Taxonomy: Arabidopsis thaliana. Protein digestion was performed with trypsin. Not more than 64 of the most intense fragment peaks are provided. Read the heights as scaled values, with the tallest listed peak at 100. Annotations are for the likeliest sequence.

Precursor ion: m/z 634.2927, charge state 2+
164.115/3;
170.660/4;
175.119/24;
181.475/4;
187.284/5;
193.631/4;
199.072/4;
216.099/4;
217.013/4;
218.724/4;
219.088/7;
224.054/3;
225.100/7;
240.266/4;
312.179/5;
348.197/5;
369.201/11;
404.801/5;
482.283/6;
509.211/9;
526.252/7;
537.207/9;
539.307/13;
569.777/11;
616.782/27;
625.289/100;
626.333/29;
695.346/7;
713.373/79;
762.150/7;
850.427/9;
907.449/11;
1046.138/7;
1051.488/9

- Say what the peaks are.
  175.119 y1, 199.072 b2-H2O, 225.100 internal HS, 312.179 y2, 369.201 y3, 482.283 y4, 526.252 y11²⁺, 537.207 b6-H2O, 539.307 y5, 569.777 y12²⁺, 625.289 prec-H2O²⁺, 626.333 y6, 713.373 y7, 850.427 y8, 907.449 y9, 1051.488 y11

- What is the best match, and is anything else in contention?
  ESGSGHSSGLGHR (0.99)

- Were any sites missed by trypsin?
  No site was missed.

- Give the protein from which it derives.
  Hornerin (HRNR, Q86YZ3, Homo sapiens), residues 1041 to 1053.